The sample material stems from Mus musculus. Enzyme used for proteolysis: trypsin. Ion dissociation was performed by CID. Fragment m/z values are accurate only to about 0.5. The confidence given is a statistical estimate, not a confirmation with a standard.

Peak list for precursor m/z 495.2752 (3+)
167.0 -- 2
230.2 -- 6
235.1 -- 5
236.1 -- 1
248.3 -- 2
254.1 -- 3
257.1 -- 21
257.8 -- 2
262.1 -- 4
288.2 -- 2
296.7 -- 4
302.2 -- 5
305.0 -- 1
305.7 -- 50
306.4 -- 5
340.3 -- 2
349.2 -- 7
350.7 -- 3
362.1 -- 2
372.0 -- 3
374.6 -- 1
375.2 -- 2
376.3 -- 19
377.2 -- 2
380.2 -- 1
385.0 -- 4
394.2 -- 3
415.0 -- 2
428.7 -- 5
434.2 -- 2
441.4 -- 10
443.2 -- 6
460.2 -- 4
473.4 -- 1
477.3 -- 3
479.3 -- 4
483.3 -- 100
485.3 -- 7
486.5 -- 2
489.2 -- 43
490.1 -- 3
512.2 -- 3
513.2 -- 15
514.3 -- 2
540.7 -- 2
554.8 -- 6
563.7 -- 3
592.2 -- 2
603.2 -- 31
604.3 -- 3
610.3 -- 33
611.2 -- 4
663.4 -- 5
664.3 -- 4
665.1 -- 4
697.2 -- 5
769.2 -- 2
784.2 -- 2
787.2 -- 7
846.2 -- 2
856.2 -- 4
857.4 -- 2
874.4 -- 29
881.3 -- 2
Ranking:
1. (tmt)-AAAC(cam)PSSPHK(tmt) [very strong, 99%]
Calculated mass: 1482.8019 Da; Precursor mass error: +1.3 ppm; Backbone bonds with an ion: 8 of 9; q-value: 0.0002; Protein match: SLIT-ROBO Rho GTPase-activating protein 3 (Srgap3, Q812A2); Position in protein: 889-898; Species: Mus musculus
Identified fragments: 257.1 [y2^2+] | 305.7 [y3^2+] | 350.7 [b5^2+] | 372.0 [b2] | 376.3 [y1] | 377.2 [y1 M+1] | 394.2 [b6^2+] | 441.4 [y6^2+] | 443.2 [b3] | 489.2 [parent-18^3+] | 513.2 [y2] | 514.3 [y2 M+1] | 554.8 [b9^2+] | 603.2 [b4] | 604.3 [b4 M+1] | 610.3 [y3] | 611.2 [y3 M+1] | 697.2 [y4] | 787.2 [b6] | 874.4 [b7]